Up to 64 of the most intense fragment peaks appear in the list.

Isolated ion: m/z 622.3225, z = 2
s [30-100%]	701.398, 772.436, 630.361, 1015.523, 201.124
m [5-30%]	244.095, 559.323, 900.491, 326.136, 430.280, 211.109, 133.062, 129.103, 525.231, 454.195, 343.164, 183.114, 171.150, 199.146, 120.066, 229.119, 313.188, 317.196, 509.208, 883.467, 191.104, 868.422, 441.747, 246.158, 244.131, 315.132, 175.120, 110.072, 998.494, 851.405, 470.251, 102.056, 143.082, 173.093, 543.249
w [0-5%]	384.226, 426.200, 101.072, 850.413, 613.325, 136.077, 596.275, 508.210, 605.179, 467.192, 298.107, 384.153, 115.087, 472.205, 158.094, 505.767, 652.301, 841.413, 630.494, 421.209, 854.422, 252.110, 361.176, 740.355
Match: EVDQAAAELAAR
Est. probability: 0.99
Elemental formula: C51H86N16O20; Precursor error: +8.0 ppm; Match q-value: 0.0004; Termini: one end was not made by the enzyme; Residues whose order the peaks leave open: E1-V2
Explained peaks: y1+ +R (175.12) | y2+ +A (246.16) | y3+ +A (317.20) | y4+ +L (430.28) | y5+ +E (559.32) | y6+ +A (630.36) | y7+ +A (701.40) | y8+ +A (772.44) | y9+ +Q (900.49) | y10+ +D (1015.52) | b2+ +EV (229.12) | b4+ +DQ (472.21) | b5+ +A (543.25) | b10+ (998.49) | y1-NH3+ (158.09) | y9-NH3+ (883.47) | y9-H2O++ (441.75) | b2-H2O+ (211.11) | b3-H2O+ (326.14) | b4-H2O+ (454.20) | b5-H2O+ (525.23) | b6-H2O+ (596.28) | a1+ (102.06) | a2+ (201.12) | internal AA-CO (115.09) | internal AA (143.08) | internal DQ (244.10) | internal DQA (315.13) | internal VDQ (343.16) | Imm-Q (101.07)

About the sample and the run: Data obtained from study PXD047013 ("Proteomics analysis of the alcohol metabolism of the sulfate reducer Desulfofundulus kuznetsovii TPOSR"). The sample material stems from Desulfofundulus sp. TPOSR. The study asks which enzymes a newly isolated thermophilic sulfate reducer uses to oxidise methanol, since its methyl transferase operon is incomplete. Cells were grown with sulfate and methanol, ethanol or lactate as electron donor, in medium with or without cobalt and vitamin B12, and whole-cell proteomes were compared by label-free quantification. Cell pellets sonicated in Tris-HCl, reduced (DTT), denatured (urea), alkylated (acrylamide), protein aggregation capture on magnetic beads, trypsin digestion, C8 cleanup; nanoLC C18 50 min gradient, Orbitrap Exploris 480 MS/MS, label-free quantification. Sample details: strain: TPOSR (DSM 110707); genome: GCF_011393055.1; material: cells; time: mid-exponential phase. The protease used was trypsin. Acquired on Orbitrap Exploris 480 with HCD.